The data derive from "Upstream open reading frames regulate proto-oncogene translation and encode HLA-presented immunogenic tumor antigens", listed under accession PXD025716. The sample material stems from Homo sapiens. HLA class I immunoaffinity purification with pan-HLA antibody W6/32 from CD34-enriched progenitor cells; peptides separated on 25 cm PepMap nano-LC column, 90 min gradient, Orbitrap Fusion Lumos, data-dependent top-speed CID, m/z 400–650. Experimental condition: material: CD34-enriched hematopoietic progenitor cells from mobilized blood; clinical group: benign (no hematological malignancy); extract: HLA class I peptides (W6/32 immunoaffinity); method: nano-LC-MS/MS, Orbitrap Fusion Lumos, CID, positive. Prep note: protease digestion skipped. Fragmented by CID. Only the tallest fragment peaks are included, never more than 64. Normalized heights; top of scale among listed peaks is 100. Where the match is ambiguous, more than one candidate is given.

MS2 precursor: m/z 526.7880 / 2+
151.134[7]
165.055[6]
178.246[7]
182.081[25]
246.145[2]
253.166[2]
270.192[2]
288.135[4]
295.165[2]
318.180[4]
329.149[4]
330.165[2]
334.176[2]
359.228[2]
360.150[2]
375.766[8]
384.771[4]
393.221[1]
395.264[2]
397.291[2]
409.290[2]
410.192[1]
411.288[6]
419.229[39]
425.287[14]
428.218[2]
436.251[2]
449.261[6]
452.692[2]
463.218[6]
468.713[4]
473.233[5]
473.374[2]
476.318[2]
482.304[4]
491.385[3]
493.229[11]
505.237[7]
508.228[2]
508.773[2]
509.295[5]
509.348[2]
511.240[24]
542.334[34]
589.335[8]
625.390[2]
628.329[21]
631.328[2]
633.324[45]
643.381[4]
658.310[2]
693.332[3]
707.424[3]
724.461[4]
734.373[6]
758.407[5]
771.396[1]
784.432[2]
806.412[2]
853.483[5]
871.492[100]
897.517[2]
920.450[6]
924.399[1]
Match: LPALFTDLY [0.99]
Monoisotopic mass: 1051.5590 Da
Precursor error: +2.3 ppm
Matched intensity: 44%
Protein's organism: Homo sapiens
Neutral mass: 1051.561 Da
Fragment matches:
ion	m/z
y1	182.081
y2	295.165
TDL internal	330.165
b4	395.264
y3	410.192
y4-H2O	493.229
y4	511.240
b5	542.334
b6	643.381
y5	658.310
b7	758.407
y6	771.396
b8-H2O	853.483
b8	871.492
Further peaks fit a co-eluting peptide: GLYEGLTWL, charge 2, m/z 526.28; its peaks: y2 318.180, b3 334.176, y3 419.229, b4 463.218, y5 589.335, b6 633.324, b7 734.373, b8 920.450